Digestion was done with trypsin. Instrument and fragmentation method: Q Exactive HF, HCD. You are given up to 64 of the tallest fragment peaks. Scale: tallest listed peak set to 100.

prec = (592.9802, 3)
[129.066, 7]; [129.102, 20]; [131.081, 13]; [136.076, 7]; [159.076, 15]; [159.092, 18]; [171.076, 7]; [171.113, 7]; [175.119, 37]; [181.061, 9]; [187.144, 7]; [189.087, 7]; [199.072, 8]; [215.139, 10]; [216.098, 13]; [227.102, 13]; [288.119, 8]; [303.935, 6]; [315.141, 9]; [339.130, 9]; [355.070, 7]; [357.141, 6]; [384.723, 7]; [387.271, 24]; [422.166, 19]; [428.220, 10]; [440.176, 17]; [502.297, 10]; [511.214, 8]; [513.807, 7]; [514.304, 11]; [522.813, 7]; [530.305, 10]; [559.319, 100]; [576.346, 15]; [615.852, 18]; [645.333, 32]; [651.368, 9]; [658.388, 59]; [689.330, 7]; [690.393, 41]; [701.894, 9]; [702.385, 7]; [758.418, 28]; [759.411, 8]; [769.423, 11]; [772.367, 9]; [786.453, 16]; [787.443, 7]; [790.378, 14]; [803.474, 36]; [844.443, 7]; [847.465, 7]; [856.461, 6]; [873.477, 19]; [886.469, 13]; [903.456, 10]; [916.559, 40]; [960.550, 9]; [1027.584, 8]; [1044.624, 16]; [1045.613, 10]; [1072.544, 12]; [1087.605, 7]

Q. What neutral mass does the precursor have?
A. Multiplying (m/z − 1.00728) by 3 gives a neutral mass of 1775.919 Da.

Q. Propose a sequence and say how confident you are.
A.
* ESGTTAWQLINSSVKR	99%

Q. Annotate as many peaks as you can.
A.
  159.092 imm W
  175.119 y1
  189.087 a2
  199.072 b2-H2O
  357.141 b4-H2O
  513.807 y9-H2O++
  514.304 y9-NH3++
  522.813 y9++
  559.319 y5-NH3
  576.346 y5
  615.852 y10++
  651.368 y11++
  690.393 y6
  701.894 y12++
  786.453 y7-NH3
  803.474 y7
  916.559 y8
  1027.584 y9-NH3
  1044.624 y9
Likely also present: TGEC(cam)KITLSQVGDVLR, charge 3, m/z 592.65; its peaks: b2 159.076, b3 288.119, y3 387.271, y4 502.297, y6 658.388, b6 689.330, b7 790.378, y8 873.477, b8 903.456, y10 1087.605